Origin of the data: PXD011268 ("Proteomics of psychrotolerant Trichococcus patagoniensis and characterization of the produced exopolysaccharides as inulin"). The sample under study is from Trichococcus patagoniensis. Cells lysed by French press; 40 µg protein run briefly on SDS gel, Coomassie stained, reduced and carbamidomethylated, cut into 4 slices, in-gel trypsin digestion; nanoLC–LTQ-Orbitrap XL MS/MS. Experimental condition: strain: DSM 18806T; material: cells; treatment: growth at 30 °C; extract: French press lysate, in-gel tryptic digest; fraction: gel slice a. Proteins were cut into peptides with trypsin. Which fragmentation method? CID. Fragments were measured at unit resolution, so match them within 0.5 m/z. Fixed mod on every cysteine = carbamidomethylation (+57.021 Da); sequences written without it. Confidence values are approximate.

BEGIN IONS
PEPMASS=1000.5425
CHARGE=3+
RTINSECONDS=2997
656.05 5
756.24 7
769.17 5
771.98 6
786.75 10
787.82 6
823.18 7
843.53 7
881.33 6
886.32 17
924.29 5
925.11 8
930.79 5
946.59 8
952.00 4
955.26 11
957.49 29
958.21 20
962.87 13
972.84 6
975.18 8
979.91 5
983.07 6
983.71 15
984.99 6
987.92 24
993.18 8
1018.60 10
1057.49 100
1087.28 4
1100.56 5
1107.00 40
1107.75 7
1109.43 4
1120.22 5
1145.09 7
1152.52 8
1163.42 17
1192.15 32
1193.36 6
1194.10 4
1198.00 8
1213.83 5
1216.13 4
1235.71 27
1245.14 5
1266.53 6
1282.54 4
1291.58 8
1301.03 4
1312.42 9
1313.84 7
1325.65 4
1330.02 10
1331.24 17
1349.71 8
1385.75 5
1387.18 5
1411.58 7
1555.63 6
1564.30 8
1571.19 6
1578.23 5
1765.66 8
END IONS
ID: IIDGMSGLVEAPLQFDSTKPEVLEAALR (fairly high, 90%)
Chemical formula: C133H219N33O43S
Calculated monoisotopic mass: 2998.5685 Da
Precursor mass error: +12.4 ppm
Share of listed intensity explained: 47%
Backbone bonds with an ion: 11 of 27
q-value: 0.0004
Source protein: Methionine synthase (C8U37_12421, A0A2T5IBA8)
Protein positions: 372-399
Organism: Trichococcus patagoniensis
Measured neutral mass: 2998.606 Da
Assigned peaks: {"786.75": "b15++", "886.32": "b9+", "957.49": "y17++", "962.87": "y27+++", "993.18": "y18++ or b19-H2O++", "1057.49": "y19++", "1107.00": "y20++", "1163.42": "y21++", "1192.15": "y22++", "1235.71": "y23++", "1312.42": "b25-H2O++", "1313.84": "y12+", "1330.02": "y25++", "1387.18": "y26++"}